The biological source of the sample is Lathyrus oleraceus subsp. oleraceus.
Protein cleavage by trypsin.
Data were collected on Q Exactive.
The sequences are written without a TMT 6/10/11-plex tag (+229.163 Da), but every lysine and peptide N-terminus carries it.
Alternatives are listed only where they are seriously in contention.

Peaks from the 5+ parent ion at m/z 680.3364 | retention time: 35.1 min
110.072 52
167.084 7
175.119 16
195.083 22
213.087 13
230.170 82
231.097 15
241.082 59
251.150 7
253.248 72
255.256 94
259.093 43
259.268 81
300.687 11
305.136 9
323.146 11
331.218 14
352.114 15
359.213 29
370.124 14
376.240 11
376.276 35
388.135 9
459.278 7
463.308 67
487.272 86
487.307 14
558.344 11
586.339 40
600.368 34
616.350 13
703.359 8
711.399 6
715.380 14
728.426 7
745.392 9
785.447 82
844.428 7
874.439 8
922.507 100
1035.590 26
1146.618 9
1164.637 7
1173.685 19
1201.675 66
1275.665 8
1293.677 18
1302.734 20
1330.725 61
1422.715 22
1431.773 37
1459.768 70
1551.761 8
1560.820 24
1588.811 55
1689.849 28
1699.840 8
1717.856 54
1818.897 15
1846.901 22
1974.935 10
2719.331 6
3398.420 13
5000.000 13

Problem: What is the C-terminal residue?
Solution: Lysine, symbol K.

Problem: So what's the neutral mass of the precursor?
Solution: Neutral mass: 3396.646 Da; formula: (m/z − 1.00728) × 5.

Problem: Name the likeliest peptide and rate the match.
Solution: EQVEEKEEEEEEEEEIHGQHSK
Estimated confidence: 0.99

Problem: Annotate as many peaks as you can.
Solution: 376.276 y1+; 463.308 y2+; 600.368 y3+; 300.687 y3++; 728.426 y4+; 785.447 y5+; 922.507 y6+; 1035.590 y7+; 1164.637 y8+; 1293.677 y9+; 1422.715 y10+; 1551.761 y11+; 359.213 b1+; 487.272 b2+; 586.339 b3+; 715.380 b4+; 844.428 b5+; 1201.675 b6+; 1330.725 b7+; 1459.768 b8+; 1588.811 b9+; 1717.856 b10+; 1846.901 b11+; 711.399 y4-NH3+; 1146.618 y8-H2O+; 1275.665 y9-H2O+; 1699.840 b10-H2O+; 331.218 a1+; 459.278 a2+; 558.344 a3+; 1173.685 a6+; 1302.734 a7+; 1431.773 a8+; 1560.820 a9+; 1689.849 a10+; 1818.897 a11+; 231.097 int(EE-CO); 241.082 int(EE-H2O); 251.150 int(IH); 259.093 int(EE); 323.146 int(HGQ); 370.124 int(EEE-H2O); 388.135 int(EEE); 487.307 int(EK); 616.350 int(EEK); 745.392 int(EEKE); 110.072 H immonium; 230.170 cleaved tag

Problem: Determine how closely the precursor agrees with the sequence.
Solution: The calculated value is m/z 680.3355, and the resulting error is +1.3 ppm.

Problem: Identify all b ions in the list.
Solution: b1, b2, b3, b4, b5, b6, b7, b8, b9, b10 and b11.

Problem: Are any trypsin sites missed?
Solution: 1, after K6.

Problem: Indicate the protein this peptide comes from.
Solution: Cupin type-1 domain-containing protein (KIW84_061704, A0A9D4W4Y0, Pisum sativum), residues 370 to 391.